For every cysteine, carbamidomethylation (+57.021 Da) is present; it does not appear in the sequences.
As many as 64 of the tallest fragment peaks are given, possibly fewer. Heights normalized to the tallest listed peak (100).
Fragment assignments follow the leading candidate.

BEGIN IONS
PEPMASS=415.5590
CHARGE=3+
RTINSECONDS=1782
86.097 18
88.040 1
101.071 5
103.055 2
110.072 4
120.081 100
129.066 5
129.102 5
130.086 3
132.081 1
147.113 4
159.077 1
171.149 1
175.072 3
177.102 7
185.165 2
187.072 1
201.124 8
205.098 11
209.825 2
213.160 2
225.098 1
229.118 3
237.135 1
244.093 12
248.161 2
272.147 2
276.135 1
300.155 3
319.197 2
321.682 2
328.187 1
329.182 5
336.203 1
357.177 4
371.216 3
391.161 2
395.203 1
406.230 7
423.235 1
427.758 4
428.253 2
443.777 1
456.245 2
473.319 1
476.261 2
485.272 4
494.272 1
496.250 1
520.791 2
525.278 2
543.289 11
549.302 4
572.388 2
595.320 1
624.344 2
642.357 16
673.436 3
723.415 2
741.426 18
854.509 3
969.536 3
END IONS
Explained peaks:
147.11	y1+
248.16	y2+
319.20	y3+
406.23	y4+
543.29	y5+
272.15	y5++
642.36	y6+
321.68	y6++
741.43	y7+
371.22	y7++
854.51	y8+
427.76	y8++
969.54	y9+
485.27	y9++
520.79	y10++
549.30	y11++
205.10	b2+
276.14	b3+
391.16	b4+
129.10	y1-H2O+
130.09	y1-NH3+
525.28	y5-H2O+
624.34	y6-H2O+
723.42	y7-H2O+
177.10	a2+
101.07	internal-GA-CO
129.07	internal-GA
159.08	internal-SA
185.17	internal-IV-CO
187.07	internal-AD
201.12	internal-DI-CO
213.16	internal-IV
225.10	internal-HS
229.12	internal-DI
237.14	internal-VH
244.09	internal-GAD
300.16	internal-ADI
328.19	internal-DIV
336.20	internal-VVH
357.18	internal-GADI
395.20	internal-VHSA
423.24	internal-VVHS
86.10	imm L/I
88.04	imm D
110.07	imm H
120.08	imm F
Possible peptides:
* FGADIVVHSATK	99%
Theoretical neutral mass: 1243.6561 Da
Explained intensity: 91%
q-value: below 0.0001
Species: Cupriavidus necator
Measured neutral mass: 1243.655 Da
Residues the ladder does not order: none

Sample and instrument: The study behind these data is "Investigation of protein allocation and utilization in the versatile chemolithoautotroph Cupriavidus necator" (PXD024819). The sample material stems from Cupriavidus necator H16. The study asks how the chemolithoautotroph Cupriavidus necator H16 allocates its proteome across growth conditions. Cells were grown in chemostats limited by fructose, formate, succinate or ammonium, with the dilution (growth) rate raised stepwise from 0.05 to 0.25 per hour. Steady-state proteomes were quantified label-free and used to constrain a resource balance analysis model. The sample: strain: H16 (DSM 428); genome: GCA_000009285.2; material: whole cells; setting: chemostat steady state; medium: minimal medium, ammonium limitation (fructose carbon source); dilution rate: 0.20 per hour. enzyme=trypsin. Instrument used: Q Exactive HF. Fragmentation used: HCD.